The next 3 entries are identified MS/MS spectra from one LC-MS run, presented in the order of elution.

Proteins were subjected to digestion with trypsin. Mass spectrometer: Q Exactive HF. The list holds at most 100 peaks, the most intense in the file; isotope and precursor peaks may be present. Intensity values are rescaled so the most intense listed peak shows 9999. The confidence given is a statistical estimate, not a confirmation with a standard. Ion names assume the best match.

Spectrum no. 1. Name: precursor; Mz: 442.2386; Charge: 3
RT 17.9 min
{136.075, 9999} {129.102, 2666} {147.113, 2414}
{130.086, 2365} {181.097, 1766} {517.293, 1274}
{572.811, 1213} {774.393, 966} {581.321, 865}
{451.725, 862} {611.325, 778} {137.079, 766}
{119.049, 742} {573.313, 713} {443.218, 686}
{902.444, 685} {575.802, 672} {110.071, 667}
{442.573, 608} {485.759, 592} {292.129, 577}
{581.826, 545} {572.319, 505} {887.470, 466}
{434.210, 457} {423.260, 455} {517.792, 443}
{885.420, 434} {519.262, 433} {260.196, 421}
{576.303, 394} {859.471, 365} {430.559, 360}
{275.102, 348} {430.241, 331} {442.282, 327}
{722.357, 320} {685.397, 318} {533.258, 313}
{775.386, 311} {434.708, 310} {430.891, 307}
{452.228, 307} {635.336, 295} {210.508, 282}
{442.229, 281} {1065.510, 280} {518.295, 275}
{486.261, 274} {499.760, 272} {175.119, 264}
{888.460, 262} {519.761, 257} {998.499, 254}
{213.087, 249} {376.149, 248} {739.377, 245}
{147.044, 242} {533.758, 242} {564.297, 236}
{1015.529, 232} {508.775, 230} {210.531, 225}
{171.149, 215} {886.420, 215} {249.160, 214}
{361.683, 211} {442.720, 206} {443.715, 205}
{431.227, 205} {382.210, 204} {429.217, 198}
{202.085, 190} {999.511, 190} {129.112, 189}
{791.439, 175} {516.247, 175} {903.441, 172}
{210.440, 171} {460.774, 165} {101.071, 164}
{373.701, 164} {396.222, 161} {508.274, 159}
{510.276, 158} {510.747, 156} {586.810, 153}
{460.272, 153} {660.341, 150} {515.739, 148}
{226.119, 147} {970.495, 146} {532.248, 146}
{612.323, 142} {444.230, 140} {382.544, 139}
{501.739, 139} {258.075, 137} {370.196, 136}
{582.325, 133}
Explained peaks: 147.113 [y1 +K] | 260.196 [y2 +I] | 423.260 [y3 +Y] | 635.336 [y5 +PD] | 791.439 [y6 +R] | 396.222 [y6(2+)] | 460.272 [y7(2+) +K] | 517.293 [y8(2+) +N] | 581.321 [y9(2+) +Q] | 292.129 [b2 +YQ] | 902.444 [b7] | 451.725 [b7(2+)] | 1065.510 [b8 +Y] | 533.258 [b8(2+)] | 129.102 [y1-H2O] | 130.086 [y1-NH3] | 508.775 [y8-NH3(2+)] | 572.319 [y9-H2O(2+)] | 572.811 [y9-NH3(2+)] | 275.102 [b2-NH3] | 885.420 [b7-NH3] | 213.087 [internal-PD] | 376.149 [internal-PDY] | 532.248 [internal-RPDY] | 101.071 [imm(Q)] | 129.112 [imm(R)] | 136.075 [imm(Y)] | 137.079 [imm(Y) isotope] | 452.228 [b7(2+) isotope] | 460.774 [y7(2+) isotope] | 517.792 [y8(2+) isotope] | 518.295 [y8(2+) 2nd isotope] | 533.758 [b8(2+) isotope] | 573.313 [y9-NH3(2+) isotope] | 581.826 [y9(2+) isotope] | 582.325 [y9(2+) 2nd isotope] | 886.420 [b7-NH3 isotope] | 903.441 [b7 isotope]
Best candidate: YQNKRPDYIK
Chance of being right: 99%

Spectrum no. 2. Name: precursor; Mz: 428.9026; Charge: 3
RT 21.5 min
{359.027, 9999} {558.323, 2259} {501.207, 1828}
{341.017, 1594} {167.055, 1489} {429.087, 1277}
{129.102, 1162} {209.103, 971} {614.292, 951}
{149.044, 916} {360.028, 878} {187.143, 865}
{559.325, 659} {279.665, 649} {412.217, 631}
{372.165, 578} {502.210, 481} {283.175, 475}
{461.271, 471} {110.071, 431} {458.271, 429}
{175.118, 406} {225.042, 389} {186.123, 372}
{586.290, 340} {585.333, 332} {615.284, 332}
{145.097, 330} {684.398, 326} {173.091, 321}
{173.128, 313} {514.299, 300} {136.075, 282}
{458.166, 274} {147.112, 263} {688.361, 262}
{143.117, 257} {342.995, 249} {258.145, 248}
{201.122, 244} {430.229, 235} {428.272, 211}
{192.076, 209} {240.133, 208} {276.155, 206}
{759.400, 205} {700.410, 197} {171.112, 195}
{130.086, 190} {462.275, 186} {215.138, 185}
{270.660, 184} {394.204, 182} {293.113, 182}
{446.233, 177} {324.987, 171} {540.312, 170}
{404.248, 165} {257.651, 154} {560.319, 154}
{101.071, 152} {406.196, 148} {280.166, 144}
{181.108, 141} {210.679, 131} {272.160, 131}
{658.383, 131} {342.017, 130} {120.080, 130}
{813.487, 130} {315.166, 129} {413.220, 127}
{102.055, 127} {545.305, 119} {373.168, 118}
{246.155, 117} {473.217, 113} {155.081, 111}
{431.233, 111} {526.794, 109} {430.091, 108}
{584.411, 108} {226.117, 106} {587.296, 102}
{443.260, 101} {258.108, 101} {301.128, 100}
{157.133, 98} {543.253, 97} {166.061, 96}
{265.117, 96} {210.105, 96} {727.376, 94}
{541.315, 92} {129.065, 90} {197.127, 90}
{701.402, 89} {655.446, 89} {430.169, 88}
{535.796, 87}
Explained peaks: 147.112 [y1 +K] | 276.155 [y2 +E] | 404.248 [y3 +K] | 461.271 [y4 +G] | 558.323 [y5 +P] | 279.665 [y5(2+)] | 209.103 [b2 +AH] | 372.165 [b3 +Y] | 501.207 [b4 +E] | 614.292 [b5 +I] | 727.376 [b6 +L] | 129.102 [y1-H2O] | 130.086 [y1-NH3] | 258.145 [y2-H2O] | 443.260 [y4-H2O] | 540.312 [y5-H2O] | 270.660 [y5-H2O(2+)] | 181.108 [a2] | 283.175 [internal-PGK] | 315.166 [internal-GKE] | 406.196 [internal-YEI] | 412.217 [internal-PGKE] | 430.169 [internal-HYE] | 543.253 [internal-HYEI] | 102.055 [imm(E)] | 110.071 [imm(H)] | 136.075 [imm(Y)] | 210.105 [b2 isotope] | 280.166 [y5(2+) isotope] | 373.168 [b3 isotope] | 413.220 [internal-PGKE isotope] | 462.275 [y4 isotope] | 502.210 [b4 isotope] | 541.315 [y5-H2O isotope] | 559.325 [y5 isotope]
Best candidate: AHYEILPGKEK
Chance of being right: 99%

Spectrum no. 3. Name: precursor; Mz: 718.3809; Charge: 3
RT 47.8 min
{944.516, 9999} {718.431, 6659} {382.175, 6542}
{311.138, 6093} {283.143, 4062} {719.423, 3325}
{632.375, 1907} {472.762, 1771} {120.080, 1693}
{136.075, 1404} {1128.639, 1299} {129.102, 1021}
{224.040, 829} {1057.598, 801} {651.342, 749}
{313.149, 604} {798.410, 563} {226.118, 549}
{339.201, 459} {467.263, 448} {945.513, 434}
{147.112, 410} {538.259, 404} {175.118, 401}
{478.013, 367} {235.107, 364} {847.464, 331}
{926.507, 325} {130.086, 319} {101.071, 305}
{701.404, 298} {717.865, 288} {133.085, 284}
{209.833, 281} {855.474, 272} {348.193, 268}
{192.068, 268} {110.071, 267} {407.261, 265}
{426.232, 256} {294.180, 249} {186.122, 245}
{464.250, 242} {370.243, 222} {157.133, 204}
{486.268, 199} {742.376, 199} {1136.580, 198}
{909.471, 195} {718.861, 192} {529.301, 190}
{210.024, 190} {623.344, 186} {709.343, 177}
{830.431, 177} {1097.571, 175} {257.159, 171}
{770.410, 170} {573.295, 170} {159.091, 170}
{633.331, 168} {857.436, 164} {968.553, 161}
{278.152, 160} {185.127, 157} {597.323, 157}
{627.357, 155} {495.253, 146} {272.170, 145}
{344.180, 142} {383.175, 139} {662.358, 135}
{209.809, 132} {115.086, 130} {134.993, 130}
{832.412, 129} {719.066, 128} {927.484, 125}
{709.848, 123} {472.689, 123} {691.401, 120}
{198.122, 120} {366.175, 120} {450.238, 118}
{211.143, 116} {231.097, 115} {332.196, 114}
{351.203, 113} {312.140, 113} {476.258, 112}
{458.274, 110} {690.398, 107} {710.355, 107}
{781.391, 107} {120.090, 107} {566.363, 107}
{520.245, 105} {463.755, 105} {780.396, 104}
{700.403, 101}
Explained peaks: 147.112 [y1 +K] | 278.152 [y2 +M] | 627.357 [y5 +HLV] | 855.474 [y7 +ID] | 968.553 [y8 +L] | 257.159 [b3 +AGK] | 370.243 [b4 +L] | 857.436 [b8] | 832.412 [b15(2+)] | 129.102 [y1-H2O] | 130.086 [y1-NH3] | 120.080 [b3-H2O(2+)] | 101.071 [a2] | 110.071 [imm(H)]
Best candidate: AGKLTEEQAQELIDHLVMK
Chance of being right: 90%